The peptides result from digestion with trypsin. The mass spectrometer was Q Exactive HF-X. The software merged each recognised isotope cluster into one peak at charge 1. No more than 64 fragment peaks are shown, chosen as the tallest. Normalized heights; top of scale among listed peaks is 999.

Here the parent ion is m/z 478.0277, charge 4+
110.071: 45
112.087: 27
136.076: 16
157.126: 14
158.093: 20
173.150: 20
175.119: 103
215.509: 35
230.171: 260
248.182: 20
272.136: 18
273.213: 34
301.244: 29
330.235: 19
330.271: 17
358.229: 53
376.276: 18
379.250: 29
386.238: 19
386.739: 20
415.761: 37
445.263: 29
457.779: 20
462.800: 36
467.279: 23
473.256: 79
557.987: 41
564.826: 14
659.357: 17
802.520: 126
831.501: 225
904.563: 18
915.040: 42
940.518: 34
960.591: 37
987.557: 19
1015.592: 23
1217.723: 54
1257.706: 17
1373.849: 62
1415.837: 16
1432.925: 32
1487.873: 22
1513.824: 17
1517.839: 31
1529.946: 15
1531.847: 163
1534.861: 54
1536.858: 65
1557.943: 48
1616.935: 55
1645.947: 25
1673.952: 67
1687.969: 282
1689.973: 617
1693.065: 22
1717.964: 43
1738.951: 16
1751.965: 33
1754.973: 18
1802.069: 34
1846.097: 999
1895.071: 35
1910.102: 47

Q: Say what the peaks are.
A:
mz,ion
175.12,y1
831.50,y5
358.23,b1
473.26,b2
415.76,b3^2
158.09,y1-17
272.14,y2-17
1015.59,y7-64
1487.87,y9-64
1717.96,b9-17
330.24,a1
445.26,a2
802.52,a3
112.09,R-17 immonium
230.17,tag ion

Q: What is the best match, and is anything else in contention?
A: (+229.16)-QDK(+229.16)M(+15.99)TNAK(+229.16)NR, almost certain

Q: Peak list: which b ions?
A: b1, b2 and b3.

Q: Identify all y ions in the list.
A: y1 and y5.

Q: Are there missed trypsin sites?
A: 2 skipped, after K3 and K8.